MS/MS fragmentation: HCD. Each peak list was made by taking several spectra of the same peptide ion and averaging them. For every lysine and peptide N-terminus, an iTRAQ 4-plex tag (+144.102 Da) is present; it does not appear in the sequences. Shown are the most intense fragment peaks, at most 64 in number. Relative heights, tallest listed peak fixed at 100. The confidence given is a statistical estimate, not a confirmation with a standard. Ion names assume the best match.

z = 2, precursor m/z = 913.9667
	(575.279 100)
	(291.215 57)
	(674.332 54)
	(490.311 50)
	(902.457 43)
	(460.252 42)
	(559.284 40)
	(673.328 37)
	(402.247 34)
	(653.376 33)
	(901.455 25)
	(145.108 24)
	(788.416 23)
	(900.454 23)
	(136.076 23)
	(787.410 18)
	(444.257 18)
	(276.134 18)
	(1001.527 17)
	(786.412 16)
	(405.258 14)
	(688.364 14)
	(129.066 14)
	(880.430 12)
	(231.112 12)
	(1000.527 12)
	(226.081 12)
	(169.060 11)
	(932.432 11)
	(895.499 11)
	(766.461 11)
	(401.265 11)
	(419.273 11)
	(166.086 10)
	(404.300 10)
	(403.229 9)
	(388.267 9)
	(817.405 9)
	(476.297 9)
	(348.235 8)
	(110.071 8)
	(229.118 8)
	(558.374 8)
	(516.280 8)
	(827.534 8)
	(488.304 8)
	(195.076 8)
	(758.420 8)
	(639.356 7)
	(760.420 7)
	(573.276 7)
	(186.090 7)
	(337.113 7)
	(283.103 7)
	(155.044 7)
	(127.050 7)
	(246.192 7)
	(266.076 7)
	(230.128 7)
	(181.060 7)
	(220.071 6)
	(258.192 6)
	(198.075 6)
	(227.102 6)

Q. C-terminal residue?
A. That is lysine (K).

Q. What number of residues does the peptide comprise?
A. 13 residues in total.

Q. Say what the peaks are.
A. 136.076 = immonium Y, 145.108 = intact tag, 291.215 = y1, 401.265 = y2-H2O, 402.247 = y2-NH3, 419.273 = y2, 460.252 = b3, 490.311 = y3, 575.279 = b4, 653.376 = y4, 688.364 = b5, 766.461 = y5, 817.405 = b6, 895.499 = y6, 932.432 = b7

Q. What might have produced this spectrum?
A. {"SIDDLEDELYAQK": "firm"}